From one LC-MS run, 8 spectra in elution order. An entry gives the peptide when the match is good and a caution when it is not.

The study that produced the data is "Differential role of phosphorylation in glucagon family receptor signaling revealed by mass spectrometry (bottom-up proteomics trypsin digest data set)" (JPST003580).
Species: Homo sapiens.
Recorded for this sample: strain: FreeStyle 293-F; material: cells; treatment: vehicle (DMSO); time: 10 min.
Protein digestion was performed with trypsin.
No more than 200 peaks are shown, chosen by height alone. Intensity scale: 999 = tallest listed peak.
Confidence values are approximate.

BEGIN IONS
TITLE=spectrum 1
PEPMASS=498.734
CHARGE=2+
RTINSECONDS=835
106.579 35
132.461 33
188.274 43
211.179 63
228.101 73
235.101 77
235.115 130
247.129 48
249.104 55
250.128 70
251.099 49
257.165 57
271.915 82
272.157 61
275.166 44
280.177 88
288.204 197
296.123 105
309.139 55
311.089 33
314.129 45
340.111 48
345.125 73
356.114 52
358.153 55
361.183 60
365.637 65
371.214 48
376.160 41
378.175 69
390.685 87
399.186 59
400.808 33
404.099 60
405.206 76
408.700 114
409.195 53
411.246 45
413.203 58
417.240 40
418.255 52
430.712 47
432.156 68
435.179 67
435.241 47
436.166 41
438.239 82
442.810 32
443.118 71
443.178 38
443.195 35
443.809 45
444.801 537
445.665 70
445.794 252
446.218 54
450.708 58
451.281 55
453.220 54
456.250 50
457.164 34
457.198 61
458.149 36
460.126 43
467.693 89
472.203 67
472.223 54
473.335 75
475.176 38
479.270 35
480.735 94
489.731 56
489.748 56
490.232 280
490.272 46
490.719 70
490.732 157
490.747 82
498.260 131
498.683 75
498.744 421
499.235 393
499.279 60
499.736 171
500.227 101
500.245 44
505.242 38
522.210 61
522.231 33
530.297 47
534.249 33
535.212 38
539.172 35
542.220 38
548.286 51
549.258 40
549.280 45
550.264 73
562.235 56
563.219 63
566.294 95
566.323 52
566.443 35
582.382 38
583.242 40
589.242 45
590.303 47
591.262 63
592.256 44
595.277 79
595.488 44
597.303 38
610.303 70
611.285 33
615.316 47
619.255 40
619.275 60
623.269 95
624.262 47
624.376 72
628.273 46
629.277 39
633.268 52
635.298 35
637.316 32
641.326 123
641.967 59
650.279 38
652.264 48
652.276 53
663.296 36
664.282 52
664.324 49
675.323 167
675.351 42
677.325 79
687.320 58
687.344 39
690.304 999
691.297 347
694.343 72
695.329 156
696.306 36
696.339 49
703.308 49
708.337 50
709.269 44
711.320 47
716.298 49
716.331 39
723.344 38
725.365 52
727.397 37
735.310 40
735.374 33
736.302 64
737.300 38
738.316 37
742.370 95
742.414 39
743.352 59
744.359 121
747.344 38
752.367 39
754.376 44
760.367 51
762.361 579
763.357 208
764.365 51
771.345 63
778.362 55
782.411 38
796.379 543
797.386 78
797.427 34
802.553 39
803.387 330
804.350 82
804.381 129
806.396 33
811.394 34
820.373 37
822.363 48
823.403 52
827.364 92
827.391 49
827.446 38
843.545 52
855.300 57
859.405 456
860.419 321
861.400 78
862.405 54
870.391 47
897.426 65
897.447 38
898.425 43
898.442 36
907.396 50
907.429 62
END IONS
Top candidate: HPSEEELR (confidence 0.90)
Peak assignments: 288.204 is y2; 417.240 is y3; 675.323 is y5; 762.361 is y6; 859.405 is y7; 235.115 is b2; 709.269 is b6; 822.363 is b7; 744.359 is y6-H2O; 804.350 is b7-H2O; 489.731 is precursor-H2O++; 490.232 is precursor-NH3++; 490.732 is precursor-NH3++ isotope

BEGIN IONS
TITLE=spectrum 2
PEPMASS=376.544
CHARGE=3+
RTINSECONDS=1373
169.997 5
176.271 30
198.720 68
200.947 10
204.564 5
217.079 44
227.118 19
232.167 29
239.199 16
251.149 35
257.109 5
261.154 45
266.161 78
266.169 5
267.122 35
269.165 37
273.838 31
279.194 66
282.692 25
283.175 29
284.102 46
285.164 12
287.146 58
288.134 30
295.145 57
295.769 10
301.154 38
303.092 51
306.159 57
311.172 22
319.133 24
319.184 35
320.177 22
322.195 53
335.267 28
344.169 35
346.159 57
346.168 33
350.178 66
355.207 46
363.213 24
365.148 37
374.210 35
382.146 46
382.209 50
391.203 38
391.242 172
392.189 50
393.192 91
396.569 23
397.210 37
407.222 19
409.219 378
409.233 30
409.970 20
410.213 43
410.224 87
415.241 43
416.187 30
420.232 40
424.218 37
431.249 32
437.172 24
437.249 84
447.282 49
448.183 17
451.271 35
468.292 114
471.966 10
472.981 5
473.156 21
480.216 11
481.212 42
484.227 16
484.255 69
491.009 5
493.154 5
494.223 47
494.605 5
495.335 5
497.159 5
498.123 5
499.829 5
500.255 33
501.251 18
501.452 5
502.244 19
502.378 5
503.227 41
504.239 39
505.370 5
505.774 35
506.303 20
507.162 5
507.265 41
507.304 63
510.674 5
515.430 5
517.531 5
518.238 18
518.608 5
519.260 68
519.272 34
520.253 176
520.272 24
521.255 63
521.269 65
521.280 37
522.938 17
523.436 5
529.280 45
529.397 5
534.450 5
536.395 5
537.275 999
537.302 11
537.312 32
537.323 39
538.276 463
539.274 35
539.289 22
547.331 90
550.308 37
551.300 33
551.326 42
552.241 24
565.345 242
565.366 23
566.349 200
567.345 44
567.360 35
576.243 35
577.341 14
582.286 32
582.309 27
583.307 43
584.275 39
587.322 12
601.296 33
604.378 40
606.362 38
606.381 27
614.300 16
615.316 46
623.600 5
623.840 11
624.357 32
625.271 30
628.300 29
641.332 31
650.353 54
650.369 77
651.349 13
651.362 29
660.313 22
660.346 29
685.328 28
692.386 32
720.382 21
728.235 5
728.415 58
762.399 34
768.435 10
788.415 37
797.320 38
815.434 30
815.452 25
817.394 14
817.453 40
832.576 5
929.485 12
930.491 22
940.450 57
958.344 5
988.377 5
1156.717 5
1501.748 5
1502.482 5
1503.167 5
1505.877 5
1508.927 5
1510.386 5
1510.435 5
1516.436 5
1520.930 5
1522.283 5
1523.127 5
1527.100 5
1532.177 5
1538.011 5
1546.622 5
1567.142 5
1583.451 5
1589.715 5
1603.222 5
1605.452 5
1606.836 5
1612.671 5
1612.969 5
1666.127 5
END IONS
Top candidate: VVNSYPLAHK (confidence 0.90)
Peak assignments: 355.207 is y3; 468.292 is y4; 565.345 is y5; 283.175 is y5++; 728.415 is y6; 815.434 is y7; 929.485 is y8; 660.346 is b6; 266.161 is y2-H2O; 451.271 is y4-NH3; 505.774 is y9-H2O++; 382.209 is b4-H2O

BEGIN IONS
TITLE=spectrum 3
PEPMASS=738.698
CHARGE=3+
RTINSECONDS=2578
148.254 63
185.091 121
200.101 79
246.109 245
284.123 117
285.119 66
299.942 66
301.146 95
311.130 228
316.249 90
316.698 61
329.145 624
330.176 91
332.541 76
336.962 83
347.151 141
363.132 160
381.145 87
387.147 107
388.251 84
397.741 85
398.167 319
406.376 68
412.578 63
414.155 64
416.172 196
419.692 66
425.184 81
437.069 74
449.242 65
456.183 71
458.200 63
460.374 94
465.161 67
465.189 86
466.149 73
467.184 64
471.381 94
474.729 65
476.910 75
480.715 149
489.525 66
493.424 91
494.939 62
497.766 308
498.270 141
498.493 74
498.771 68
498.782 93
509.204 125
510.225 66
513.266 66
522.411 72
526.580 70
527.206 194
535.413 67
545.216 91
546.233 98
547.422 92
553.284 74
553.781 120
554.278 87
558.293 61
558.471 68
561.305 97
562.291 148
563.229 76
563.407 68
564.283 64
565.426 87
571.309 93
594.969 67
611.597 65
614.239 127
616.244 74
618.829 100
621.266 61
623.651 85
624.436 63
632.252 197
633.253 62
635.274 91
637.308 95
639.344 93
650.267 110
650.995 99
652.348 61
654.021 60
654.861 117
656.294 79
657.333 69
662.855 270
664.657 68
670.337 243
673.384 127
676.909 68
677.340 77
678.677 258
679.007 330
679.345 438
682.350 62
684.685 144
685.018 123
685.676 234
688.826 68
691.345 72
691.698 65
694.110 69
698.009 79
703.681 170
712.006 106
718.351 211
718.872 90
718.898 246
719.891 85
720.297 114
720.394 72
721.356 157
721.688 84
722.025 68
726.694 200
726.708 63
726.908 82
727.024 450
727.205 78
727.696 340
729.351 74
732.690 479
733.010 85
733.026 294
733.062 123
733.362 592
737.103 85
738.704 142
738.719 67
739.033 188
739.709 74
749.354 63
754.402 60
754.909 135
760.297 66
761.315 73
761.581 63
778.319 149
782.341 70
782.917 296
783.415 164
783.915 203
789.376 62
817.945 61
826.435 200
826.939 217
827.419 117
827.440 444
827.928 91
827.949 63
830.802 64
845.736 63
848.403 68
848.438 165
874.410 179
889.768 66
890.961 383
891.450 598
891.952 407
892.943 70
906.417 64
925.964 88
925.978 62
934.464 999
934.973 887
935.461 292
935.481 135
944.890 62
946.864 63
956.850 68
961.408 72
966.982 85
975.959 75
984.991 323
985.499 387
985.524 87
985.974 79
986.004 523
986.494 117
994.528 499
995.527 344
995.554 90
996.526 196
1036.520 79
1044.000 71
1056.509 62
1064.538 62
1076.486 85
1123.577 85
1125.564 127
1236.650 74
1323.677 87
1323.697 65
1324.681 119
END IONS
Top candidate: SGTTSESGALSLEPSHIGDLQK (confidence 0.99)
Peak assignments: 388.251 is y3; 673.384 is y6; 449.242 is y8++; 994.528 is y9; 497.766 is y9++; 1123.577 is y10; 562.291 is y10++; 1236.650 is y11; 618.829 is y11++; 1323.677 is y12; 718.898 is y13++; 754.402 is y14++; 782.917 is y15++; 826.435 is y16++; 890.961 is y17++; 934.464 is y18++; 984.991 is y19++; 246.109 is b3; 347.151 is b4; 563.229 is b6; 650.267 is b7; 778.319 is b9; 553.284 is y10-H2O++; 553.781 is y10-NH3++; 925.964 is y18-NH3++; 329.145 is b4-H2O; 416.172 is b5-H2O; 545.216 is b6-H2O; 632.252 is b7-H2O; 760.297 is b9-H2O; 732.690 is precursor-H2O+++; 733.010 is precursor-NH3+++; 498.270 is y9++ isotope; 498.771 is y9++ 2nd isotope; 554.278 is y10-NH3++ isotope; 633.253 is b7-H2O isotope; 733.026 is precursor-H2O+++ isotope; 733.362 is precursor-H2O+++ 2nd isotope; 783.415 is y15++ isotope; 783.915 is y15++ 2nd isotope; 826.939 is y16++ isotope; 934.973 is y18++ isotope; 935.481 is y18++ 2nd isotope; 985.499 is y19++ isotope; 986.004 is y19++ 2nd isotope; 995.527 is y9 isotope; 996.526 is y9 2nd isotope; 1324.681 is y12 isotope

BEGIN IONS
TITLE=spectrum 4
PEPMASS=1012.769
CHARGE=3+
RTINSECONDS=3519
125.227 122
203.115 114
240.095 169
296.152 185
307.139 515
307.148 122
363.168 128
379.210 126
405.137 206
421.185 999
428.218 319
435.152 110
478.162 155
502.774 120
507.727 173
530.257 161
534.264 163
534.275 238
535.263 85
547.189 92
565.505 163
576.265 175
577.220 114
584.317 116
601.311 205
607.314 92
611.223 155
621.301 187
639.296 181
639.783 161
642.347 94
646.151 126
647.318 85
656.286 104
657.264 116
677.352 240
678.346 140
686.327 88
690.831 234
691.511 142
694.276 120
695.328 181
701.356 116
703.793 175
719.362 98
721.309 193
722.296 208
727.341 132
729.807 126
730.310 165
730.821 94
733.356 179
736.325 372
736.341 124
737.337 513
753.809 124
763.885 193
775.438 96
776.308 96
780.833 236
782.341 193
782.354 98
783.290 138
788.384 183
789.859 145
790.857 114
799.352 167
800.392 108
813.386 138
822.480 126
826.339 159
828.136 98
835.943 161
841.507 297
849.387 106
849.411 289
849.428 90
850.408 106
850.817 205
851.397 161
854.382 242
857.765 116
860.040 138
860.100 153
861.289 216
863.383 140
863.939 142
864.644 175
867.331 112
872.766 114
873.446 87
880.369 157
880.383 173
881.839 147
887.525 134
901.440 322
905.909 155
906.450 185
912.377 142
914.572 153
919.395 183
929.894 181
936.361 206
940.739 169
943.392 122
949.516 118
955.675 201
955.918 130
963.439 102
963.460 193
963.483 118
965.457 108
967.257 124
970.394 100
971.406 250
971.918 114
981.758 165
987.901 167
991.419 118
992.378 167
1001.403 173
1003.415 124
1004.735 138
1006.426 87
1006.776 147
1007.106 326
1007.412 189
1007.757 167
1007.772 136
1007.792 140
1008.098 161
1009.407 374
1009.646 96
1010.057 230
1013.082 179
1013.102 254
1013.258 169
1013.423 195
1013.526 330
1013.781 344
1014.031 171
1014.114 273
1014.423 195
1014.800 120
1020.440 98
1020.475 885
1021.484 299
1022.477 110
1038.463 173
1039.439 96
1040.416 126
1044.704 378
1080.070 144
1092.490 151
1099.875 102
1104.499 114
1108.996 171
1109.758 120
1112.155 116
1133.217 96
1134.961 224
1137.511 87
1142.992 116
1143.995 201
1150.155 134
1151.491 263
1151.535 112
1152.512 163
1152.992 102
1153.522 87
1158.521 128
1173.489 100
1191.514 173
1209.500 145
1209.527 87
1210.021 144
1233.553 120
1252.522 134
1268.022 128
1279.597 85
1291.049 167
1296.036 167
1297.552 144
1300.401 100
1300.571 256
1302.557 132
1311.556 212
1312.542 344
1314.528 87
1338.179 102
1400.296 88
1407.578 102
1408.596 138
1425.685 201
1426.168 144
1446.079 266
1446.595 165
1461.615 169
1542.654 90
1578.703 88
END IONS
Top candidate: TDTKPVQMMNMEATFC[Carbamidomethyl]MGNIDSINC[Carbamidomethyl]K (confidence 0.99)
Peak assignments: 307.139 is y2; 421.185 is y3; 534.275 is y4; 621.301 is y5; 736.325 is y6; 849.411 is y7; 963.460 is y8; 1020.475 is y9; 1151.535 is y10; 576.265 is y10++; 1311.556 is y11; 656.286 is y11++; 729.807 is y12++; 880.383 is y15++; 1296.036 is y22++; 642.347 is b6; 901.440 is b8; 639.296 is b11++; 703.793 is b12++; 1578.703 is b14; 789.859 is b14++; 863.383 is b15++; 943.392 is b16++; 721.309 is y12-NH3++; 1542.654 is y13-NH3; 428.218 is b4-H2O; 730.310 is b13-H2O++; 730.821 is b13-NH3++; 780.833 is b14-H2O++; 854.382 is b15-H2O++; 873.446 is a8; 1006.776 is precursor-H2O+++; 1007.106 is precursor-NH3+++; 850.408 is y7 isotope; 1021.484 is y9 isotope

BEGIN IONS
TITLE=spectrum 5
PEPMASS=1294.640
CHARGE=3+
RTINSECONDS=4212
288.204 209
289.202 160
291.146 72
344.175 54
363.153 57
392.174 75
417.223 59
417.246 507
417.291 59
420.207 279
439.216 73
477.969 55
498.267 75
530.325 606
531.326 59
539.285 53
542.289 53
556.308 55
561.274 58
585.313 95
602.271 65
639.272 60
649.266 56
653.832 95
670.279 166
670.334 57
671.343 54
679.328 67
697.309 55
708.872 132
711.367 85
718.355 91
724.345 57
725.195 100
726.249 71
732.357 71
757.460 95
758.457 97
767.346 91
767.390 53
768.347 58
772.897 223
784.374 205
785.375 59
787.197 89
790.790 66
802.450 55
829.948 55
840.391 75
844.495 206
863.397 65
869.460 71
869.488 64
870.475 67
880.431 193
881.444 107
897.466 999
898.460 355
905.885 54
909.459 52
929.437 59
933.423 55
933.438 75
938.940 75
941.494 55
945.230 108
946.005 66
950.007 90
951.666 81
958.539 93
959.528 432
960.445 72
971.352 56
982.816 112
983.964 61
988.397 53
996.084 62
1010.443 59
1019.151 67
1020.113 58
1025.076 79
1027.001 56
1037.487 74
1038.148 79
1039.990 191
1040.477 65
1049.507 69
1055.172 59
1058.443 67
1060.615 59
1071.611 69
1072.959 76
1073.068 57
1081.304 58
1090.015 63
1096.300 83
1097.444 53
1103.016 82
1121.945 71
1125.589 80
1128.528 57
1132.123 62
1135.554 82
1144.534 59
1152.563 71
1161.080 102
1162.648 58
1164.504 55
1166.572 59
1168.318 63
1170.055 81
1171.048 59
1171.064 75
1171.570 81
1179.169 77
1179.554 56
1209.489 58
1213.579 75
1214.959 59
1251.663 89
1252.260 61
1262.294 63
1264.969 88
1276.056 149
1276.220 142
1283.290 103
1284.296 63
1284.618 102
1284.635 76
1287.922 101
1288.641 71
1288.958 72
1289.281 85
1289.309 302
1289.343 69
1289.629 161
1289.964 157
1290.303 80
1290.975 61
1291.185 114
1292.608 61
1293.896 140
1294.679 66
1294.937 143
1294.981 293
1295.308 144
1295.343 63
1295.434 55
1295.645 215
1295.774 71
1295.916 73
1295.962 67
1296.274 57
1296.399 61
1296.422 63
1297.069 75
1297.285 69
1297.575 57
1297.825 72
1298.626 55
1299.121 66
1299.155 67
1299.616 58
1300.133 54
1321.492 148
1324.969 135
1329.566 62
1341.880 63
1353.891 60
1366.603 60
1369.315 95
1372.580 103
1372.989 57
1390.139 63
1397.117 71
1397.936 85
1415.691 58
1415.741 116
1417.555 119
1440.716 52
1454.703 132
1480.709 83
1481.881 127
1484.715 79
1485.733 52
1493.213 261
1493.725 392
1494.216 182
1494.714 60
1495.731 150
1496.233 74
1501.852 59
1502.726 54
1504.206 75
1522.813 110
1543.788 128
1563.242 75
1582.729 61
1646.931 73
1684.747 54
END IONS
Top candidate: ILDVNDNIPYMEQSSYTIEIQENTLNSNLLEIR (confidence 0.90)
Peak assignments: 288.204 is y2; 417.246 is y3; 530.325 is y4; 757.460 is y6; 844.495 is y7; 958.539 is y8; 1071.611 is y9; 1415.741 is y12; 1543.788 is y13; 950.007 is y16++; 1125.589 is y19++; 1493.213 is y25++; 670.334 is b6; 784.374 is b7; 897.466 is b8; 1288.641 is b11; 941.494 is y8-NH3; 1073.068 is y18-H2O++; 1484.715 is y25-NH3++; 767.346 is b7-NH3; 880.431 is b8-NH3; 1288.958 is precursor-NH3+++; 649.266 is int(PYMEQ); 531.326 is y4 isotope; 768.347 is b7-NH3 isotope; 785.375 is b7 isotope; 1493.725 is y25++ isotope; 1494.216 is y25++ 2nd isotope; 1494.714 is y25++ 3rd isotope

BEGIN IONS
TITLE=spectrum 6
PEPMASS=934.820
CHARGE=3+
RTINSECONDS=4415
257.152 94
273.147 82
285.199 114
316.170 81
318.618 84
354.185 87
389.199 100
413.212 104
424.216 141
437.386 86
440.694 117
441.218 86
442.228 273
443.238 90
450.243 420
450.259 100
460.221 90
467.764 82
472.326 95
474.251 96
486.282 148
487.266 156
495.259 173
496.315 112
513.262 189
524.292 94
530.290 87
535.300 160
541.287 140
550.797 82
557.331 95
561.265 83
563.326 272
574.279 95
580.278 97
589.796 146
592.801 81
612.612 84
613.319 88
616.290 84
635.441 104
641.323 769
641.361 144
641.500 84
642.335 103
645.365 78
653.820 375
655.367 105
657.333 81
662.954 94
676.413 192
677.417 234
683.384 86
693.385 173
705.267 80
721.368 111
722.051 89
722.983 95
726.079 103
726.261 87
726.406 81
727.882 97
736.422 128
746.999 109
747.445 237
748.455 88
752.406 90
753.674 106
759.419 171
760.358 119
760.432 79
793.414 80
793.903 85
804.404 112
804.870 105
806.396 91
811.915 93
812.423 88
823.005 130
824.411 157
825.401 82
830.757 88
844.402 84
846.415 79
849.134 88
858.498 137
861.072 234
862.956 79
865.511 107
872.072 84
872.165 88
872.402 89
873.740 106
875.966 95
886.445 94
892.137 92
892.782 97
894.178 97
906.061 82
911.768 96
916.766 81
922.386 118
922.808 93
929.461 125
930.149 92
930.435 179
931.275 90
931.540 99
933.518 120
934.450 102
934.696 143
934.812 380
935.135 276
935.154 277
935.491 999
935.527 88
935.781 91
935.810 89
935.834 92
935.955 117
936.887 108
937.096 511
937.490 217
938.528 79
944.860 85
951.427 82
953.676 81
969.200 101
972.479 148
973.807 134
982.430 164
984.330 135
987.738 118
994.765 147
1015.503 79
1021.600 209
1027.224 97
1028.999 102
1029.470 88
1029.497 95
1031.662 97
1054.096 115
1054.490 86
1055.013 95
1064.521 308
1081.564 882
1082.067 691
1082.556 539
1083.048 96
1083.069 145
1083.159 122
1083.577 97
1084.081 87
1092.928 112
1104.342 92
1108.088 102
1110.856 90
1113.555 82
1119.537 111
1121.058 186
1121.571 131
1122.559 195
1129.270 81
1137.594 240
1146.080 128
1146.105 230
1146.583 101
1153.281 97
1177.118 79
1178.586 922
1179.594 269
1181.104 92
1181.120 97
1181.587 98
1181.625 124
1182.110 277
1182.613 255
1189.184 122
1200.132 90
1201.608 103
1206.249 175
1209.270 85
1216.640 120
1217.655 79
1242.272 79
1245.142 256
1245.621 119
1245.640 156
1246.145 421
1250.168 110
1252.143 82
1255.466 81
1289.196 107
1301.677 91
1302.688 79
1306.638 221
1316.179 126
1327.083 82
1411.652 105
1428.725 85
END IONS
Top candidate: EALGAAQPDSLKPYAEDIWALLFQR (confidence 0.90)
Peak assignments: 450.243 is y3; 563.326 is y4; 676.413 is y5; 747.445 is y6; 1081.564 is y18++; 1181.120 is y20++; 1216.640 is y21++; 1245.142 is y22++; 1301.677 is y23++; 442.228 is b5; 513.262 is b6; 641.323 is b7; 721.368 is b14++; 1177.118 is b22++; 424.216 is b5-H2O; 495.259 is b6-H2O; 1055.013 is b20-H2O++; 934.812 is precursor+++; 748.455 is y6 isotope; 935.154 is precursor+++ isotope; 1082.067 is y18++ isotope; 1181.625 is y20++ isotope; 1245.640 is y22++ isotope; 1246.145 is y22++ 2nd isotope

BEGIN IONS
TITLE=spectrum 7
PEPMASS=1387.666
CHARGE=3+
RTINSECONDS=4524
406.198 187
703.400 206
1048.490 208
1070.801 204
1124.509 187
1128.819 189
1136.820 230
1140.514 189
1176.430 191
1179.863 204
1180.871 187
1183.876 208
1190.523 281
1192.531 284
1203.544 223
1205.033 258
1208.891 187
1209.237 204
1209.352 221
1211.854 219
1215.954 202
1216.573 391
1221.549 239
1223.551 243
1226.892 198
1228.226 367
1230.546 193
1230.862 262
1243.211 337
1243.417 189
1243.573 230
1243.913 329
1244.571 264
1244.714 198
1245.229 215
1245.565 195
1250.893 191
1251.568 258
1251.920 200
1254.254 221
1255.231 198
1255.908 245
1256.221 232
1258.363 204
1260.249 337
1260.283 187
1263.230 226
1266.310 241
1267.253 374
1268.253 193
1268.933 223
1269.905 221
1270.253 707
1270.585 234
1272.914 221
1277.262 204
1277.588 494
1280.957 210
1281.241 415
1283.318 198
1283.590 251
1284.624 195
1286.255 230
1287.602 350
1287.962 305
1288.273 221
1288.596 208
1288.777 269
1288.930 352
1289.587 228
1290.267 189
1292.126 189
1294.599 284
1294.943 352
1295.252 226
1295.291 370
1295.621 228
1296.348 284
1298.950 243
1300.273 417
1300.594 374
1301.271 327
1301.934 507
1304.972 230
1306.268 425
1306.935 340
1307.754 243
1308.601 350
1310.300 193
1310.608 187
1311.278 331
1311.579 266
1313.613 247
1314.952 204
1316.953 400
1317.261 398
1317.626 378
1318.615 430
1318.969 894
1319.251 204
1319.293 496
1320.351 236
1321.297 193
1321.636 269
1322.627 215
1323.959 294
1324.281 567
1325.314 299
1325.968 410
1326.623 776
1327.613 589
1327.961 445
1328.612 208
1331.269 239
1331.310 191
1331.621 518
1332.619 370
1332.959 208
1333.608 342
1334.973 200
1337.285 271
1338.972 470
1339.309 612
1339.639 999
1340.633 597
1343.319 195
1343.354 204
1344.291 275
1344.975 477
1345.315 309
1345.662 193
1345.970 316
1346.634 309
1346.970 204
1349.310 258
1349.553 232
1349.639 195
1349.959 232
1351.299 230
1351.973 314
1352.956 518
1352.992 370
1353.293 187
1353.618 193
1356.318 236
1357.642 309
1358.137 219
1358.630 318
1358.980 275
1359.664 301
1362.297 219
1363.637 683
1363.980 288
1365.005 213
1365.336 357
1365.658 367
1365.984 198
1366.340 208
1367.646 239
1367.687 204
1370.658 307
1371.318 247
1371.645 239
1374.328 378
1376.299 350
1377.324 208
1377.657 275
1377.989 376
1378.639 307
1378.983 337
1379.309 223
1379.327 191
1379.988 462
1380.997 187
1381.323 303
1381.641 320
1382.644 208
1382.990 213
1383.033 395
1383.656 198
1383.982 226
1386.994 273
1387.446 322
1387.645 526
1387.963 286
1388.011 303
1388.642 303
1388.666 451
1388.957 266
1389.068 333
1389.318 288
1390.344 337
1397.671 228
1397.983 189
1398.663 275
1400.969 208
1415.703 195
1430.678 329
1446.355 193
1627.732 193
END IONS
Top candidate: unknown

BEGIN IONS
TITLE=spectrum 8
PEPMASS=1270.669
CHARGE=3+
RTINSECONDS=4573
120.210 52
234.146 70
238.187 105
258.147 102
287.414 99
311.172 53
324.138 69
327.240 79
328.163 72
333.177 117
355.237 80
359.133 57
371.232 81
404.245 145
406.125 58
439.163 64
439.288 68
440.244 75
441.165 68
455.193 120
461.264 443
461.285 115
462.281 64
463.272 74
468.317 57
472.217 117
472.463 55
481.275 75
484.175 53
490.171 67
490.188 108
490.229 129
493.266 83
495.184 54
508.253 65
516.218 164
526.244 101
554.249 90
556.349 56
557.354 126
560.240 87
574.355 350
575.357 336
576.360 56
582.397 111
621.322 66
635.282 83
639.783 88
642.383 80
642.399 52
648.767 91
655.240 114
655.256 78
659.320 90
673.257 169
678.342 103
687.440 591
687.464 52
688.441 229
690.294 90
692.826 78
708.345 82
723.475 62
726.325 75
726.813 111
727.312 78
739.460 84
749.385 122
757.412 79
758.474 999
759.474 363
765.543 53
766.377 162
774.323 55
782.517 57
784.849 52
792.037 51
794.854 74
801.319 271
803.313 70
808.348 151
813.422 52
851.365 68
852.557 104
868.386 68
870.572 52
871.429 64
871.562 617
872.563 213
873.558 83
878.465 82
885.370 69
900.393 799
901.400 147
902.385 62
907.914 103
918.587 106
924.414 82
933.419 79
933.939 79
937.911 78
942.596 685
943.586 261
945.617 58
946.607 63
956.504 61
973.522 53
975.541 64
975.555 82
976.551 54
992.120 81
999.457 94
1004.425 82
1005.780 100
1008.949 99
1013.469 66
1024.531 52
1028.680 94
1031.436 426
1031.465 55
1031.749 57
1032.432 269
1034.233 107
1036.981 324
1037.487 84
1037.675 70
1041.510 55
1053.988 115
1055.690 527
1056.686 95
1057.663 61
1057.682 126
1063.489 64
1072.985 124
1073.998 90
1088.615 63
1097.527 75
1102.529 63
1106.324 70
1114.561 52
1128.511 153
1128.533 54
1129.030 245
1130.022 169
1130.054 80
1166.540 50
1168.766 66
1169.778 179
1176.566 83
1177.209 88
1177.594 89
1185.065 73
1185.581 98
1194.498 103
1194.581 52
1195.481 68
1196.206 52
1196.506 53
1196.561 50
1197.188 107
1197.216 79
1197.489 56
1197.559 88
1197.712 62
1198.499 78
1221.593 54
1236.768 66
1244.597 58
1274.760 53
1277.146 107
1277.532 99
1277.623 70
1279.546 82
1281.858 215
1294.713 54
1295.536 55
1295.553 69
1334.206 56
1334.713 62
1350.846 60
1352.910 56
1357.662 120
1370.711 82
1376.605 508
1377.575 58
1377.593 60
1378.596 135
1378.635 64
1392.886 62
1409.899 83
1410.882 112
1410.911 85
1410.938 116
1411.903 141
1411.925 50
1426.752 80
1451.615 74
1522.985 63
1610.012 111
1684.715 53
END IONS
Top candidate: EVAKMYSSFQVM[Oxidation]YTVGYSLSLGALLLALAILGGLSK (confidence 0.45); or EVAKM[Oxidation]YSSFQVMYTVGYSLSLGALLLALAILGGLSK (confidence 0.40)
The site of the modification is ambiguous.
Peak assignments under the best match: 234.146 is y2; 404.245 is y4; 461.264 is y5; 574.355 is y6; 687.440 is y7; 758.474 is y8; 871.562 is y9; 942.596 is y10; 1055.690 is y11; 1168.766 is y12; 1281.858 is y13; 1352.910 is y14; 1409.899 is y15; 1522.985 is y16; 1610.012 is y17; 1197.216 is y24++; 556.349 is y6-H2O; 371.232 is y8-NH3++; 1037.675 is y11-H2O; 1392.886 is y15-NH3; 688.441 is y7 isotope; 759.474 is y8 isotope; 872.563 is y9 isotope; 1056.686 is y11 isotope; 1197.712 is y24++ isotope; 1410.911 is y15 isotope; 1411.903 is y15 2nd isotope; 1411.925 is y15 2nd isotope